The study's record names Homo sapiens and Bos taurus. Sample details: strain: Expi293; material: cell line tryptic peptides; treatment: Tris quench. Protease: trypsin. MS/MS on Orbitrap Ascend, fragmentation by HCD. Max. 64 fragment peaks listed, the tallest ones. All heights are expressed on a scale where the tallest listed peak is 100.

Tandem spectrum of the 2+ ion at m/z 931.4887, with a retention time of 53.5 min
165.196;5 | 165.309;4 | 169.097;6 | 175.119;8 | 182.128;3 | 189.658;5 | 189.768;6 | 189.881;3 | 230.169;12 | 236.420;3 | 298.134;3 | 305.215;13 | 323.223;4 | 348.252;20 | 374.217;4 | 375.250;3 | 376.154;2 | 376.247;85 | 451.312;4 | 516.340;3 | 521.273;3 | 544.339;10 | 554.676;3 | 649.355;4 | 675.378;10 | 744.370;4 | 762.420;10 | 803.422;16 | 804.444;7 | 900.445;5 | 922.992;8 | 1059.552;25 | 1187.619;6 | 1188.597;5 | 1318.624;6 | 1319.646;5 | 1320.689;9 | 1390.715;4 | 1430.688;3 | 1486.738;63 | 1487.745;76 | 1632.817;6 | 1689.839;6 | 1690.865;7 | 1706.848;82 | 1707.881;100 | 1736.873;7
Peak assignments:
175.12,y1 +R
374.22,y3 +AQ
521.27,y4 +F
762.42,y6 +IQ
1059.55,y9 +PAE
1187.62,y10 +Q
1486.74,y13 +PAM
376.25,b1 +(tmtpro)-A
544.34,b3 +PA
675.38,b4 +M
803.42,b5 +Q
348.25,a1
516.34,a3
922.99,p-NH3^2
305.22,intact tag
1487.75,y13 isotope
Candidate: (tmtpro)-APAMQPAEIQFAQR
Probability: 99%
Other candidates: -
Formula: C76[13C]7H133N21[15N]2O23S; Monoisotopic mass: 1860.9841 Da; Share of listed intensity explained: 53%; Bond coverage: 8 of 13; Order not shown by the fragments: P2-A3, P6-E8, I9-Q10, A12-Q13